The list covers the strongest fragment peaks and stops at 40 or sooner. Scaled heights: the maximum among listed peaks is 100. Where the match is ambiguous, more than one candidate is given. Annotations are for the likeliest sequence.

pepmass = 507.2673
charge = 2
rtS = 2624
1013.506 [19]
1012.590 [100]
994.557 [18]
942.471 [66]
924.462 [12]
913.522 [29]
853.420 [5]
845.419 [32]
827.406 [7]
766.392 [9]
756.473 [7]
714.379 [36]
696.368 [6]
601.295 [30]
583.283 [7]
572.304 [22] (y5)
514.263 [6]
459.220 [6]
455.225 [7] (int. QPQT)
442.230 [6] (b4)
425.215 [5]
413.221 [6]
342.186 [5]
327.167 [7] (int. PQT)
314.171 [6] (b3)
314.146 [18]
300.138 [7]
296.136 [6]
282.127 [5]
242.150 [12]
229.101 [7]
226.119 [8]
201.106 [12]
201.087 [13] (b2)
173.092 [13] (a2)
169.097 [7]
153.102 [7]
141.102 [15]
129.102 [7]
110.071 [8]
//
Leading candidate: AEIQPQTQV - confident
Chemical formula: C43H72N12O16
Monoisotopic mass: 1012.5189 Da
Error: +1.1 ppm
Matched intensity: 12%
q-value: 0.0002
Protein: Inactive tyrosine-protein kinase 7 (PTK7, Q13308)
Protein positions: 138-146
Species: Homo sapiens
Precursor neutral mass: 1012.520 Da
Probable co-eluting peptide: APMLSTVHSA, 2+, precursor 507.26. Ions: 169.097 [b2] | 300.138 [b3] | 314.146 [y3] | 413.221 [b4] | 514.263 [y5] | 601.295 [y6] | 714.379 [y7] | 845.419 [y8] | 924.462 [b9] | 942.471 [y9]

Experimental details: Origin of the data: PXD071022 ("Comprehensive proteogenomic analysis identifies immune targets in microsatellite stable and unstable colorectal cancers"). Species: Homo sapiens. The peptides were not produced by a protease digestion step. For these measurements the instrument was Orbitrap Ascend.